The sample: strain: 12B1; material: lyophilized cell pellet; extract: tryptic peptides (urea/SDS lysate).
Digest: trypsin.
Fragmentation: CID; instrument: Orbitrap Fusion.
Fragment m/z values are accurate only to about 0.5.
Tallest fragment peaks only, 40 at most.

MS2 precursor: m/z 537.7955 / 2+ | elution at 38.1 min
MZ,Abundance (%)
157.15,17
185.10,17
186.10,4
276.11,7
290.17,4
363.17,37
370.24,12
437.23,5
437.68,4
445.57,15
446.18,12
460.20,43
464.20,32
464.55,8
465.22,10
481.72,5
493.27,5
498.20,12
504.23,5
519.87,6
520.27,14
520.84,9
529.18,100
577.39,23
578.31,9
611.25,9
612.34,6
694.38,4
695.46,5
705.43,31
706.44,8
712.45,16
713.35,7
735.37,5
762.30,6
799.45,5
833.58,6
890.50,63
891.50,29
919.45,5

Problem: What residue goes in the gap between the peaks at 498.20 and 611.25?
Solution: The interval measures 113.05 and matches leucine or isoleucine (L/I), residue mass 113.08.

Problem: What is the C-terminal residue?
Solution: Arginine (R).

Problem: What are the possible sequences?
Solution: {"AIGQQLTSTR": "99%"}

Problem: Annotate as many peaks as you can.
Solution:
y2+: 276.11
y3+: 363.17
y4+: 464.20
y5+: 577.39
y6+: 705.43
y7+: 833.58
y8+: 890.50
b2+: 185.10
b4+: 370.24
b5+: 498.20
b6+: 611.25
b7+: 712.45
b8+: 799.45
y9-H2O++: 493.27
b7-H2O+: 694.38
b7-NH3+: 695.46
a2+ or y1-H2O+: 157.15
y4-H2O+ or y8++: 446.18
parent-H2O++: 529.18
y5+ 13C: 578.31
y6+ 13C: 706.44
b7+ 13C: 713.35
y8+ 13C: 891.50